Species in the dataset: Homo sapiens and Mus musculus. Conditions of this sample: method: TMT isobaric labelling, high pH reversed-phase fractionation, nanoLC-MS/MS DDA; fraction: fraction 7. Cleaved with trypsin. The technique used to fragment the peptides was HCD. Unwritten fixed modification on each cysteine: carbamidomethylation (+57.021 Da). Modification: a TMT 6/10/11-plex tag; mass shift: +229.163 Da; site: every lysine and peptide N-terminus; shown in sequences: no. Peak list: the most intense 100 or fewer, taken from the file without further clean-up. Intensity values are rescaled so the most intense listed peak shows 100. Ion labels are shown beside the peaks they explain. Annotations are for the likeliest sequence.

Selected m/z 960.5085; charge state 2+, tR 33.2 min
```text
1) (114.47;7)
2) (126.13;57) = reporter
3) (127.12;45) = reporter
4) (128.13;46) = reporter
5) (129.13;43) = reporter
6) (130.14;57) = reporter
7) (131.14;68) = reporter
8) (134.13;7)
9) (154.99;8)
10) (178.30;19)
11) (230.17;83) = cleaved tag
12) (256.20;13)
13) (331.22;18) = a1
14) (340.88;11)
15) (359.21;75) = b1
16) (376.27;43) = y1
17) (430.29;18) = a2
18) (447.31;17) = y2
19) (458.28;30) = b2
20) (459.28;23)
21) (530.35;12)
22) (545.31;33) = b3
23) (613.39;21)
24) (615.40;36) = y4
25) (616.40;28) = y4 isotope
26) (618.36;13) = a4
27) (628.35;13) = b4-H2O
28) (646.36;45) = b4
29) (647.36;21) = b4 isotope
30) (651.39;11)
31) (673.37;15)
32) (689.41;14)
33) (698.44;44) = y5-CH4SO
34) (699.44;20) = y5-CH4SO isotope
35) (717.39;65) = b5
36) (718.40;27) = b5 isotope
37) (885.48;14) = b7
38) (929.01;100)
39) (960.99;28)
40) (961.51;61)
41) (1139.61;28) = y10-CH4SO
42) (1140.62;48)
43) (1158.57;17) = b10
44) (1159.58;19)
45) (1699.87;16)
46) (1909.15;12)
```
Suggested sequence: EVSTAPAGTDM(+15.99)PAAK
ID confidence: confident, 99%
Formula: C76[13C]8H140N18[15N]2O28S; Monoisotopic mass: 1919.0076 Da; Backbone bonds with an ion: 10 of 14; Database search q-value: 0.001; Order not shown by the fragments: P6-A7, G8-D10, P12-A13